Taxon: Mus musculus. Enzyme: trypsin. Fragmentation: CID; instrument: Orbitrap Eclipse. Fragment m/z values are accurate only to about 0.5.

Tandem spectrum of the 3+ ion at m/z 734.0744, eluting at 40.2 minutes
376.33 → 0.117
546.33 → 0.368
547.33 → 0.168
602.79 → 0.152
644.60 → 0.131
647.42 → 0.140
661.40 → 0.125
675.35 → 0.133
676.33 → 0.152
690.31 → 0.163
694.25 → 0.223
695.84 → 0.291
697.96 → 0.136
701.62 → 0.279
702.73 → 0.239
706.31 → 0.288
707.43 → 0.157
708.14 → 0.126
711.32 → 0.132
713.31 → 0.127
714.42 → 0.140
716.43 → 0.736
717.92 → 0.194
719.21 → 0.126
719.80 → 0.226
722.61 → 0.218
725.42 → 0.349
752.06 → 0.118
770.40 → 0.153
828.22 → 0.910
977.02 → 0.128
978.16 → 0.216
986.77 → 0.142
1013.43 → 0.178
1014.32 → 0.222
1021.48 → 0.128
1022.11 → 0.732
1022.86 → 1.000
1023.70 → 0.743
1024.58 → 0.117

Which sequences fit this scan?
[TMT6plex]-GSTAESFSGK[TMT6plex]EDLGK[TMT6plex]
Est. probability: 98%
Other contenders: none in contention

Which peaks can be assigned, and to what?
y_1	376.33
y_3 or b_4	546.33
y_7 2+	602.79
y_4	661.40
b_5	675.35
b_10 2+	706.31
y_9 2+	719.80
b_11 2+	770.40
y_11 2+ or b_12 2+	828.22

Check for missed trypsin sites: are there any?
No cut occurred after K10, so the count is 1.

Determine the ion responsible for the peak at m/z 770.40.
The ion b_11 2+ accounts for m/z 770.40: the first 11 residues (GSTAESFSGKE), charge 2+.

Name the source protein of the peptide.
MAX gene-associated protein (Mga, A2AWL7), residues 568 to 582.